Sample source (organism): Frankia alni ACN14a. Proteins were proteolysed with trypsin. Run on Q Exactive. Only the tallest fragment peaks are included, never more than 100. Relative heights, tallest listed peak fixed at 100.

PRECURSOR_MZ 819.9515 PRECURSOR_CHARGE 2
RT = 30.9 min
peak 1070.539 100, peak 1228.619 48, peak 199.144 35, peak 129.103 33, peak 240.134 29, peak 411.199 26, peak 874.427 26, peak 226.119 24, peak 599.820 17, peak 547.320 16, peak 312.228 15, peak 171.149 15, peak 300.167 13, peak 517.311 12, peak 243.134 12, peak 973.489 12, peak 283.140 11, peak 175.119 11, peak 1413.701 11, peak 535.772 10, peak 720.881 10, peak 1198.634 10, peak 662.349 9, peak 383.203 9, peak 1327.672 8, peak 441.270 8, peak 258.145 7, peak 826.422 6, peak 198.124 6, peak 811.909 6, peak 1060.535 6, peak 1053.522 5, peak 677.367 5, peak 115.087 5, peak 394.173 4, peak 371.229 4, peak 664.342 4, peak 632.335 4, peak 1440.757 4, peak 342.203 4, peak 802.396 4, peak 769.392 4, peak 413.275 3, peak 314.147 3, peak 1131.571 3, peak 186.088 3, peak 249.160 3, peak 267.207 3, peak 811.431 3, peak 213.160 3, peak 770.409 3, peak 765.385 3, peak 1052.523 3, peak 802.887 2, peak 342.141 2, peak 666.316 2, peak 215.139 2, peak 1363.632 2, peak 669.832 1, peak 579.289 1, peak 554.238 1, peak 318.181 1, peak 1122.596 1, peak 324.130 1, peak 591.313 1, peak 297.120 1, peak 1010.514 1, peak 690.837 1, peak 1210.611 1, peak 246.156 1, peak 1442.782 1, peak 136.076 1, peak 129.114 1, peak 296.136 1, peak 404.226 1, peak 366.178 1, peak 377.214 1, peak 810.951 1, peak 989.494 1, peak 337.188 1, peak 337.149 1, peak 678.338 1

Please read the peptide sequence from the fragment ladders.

Given a precursor m/z of 819.9515 and a charge of 2+, the neutral mass equals 1637.888 Da.

With water plus a proton (19.018) as the starting point, the y ladder from the C-terminus reads:
y1 175.119: +156.101 = R
y2 246.156: +71.037 = A
y4 404.226: +158.070 = a gap that could be A + S, or G + T
y5 517.311: +113.085 = L/I
y6 632.335: +115.024 = D
y7 769.392: +137.057 = H
y8 826.422: +57.030 = G
y9 973.489: +147.067 = F
y10 1070.539: +97.050 = P
y11 1198.634: +128.095 = K
y12 1327.672: +129.038 = E
y13 1440.757: +113.085 = L/I
How far from the last y ion to MH+? 198.14 = a mass that would fit V + V

b series, read from the N-terminus, starting from a proton (1.007):
b2 199.144: +198.137 = a mass that would fit V + V
b3 312.228: +113.084 = L/I
b4 441.270: +129.042 = E
b(n) 1122.596: +681.326 = a stretch of undetermined residues

Together the steps give <gap 198.137>LEKPFGHDL<gap 158.070>AR, with each open stretch written as its mass. Leu and Ile weigh the same, so both are written L.

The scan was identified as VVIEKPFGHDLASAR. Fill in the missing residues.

VV weighs 198.137, for the gap of 198.137.
AS weighs 158.069, for the gap of 158.070.
Total: 1637.889 Da calculated, 1637.888 Da from the precursor.

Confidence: 0.99
Assigned peaks:
129.114,imm(R)
171.149,a2
175.119,y1
199.144,b2
213.160,internal-VI
215.139,internal-IE-CO
240.134,internal-EK-H2O
243.134,internal-IE
246.156,y2
258.145,internal-EK
312.228,b3
342.203,internal-VIE
366.178,internal-HDL
371.229,internal-IEK
404.226,y4
413.275,a4
441.270,b4
517.311,y5
535.772,y10²⁺
554.238,internal-PFGHD
591.313,y11-NH3²⁺
599.820,y11²⁺
632.335,y6
664.342,y12²⁺
720.881,y13²⁺
769.392,y7
770.409,y14²⁺
810.951,prec-H2O²⁺
811.431,prec-NH3²⁺
826.422,y8
973.489,y9
1052.523,y10-H2O
1053.522,y10-NH3
1070.539,y10
1122.596,b10
1198.634,y11
1327.672,y12
1440.757,y13